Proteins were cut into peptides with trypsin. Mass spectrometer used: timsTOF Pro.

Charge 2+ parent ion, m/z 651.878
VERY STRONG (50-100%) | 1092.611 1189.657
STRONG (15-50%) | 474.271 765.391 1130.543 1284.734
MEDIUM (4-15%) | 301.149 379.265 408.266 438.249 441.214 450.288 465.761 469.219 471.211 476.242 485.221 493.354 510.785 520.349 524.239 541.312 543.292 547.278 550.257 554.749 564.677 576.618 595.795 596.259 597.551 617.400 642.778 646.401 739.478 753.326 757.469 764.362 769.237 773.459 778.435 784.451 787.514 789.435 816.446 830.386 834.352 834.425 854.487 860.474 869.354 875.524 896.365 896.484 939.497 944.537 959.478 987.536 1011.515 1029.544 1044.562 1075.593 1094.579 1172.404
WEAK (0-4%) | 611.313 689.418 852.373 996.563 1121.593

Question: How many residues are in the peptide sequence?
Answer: Residue count: 13.

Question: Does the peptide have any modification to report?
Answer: No.

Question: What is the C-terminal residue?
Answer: K = lysine.

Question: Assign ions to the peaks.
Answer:
ion	m/z
y5	476.242
y6	547.278
y9	896.484
y11	1092.611
y12	1189.657
b5	520.349
y3-NH3	301.149
y8-H2O	765.391
y11-NH3	1075.593
b11-H2O++	541.312

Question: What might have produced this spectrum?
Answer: LPPVIHVAGTNGK, probability 0.95

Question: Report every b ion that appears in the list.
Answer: b5.

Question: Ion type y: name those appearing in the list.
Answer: y5, y6, y9, y11 and y12.

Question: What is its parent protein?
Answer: Dihydrofolate synthase/folylpolyglutamate synthase (CCNA_03655, A0A0H3CDY1), residues 44 to 56.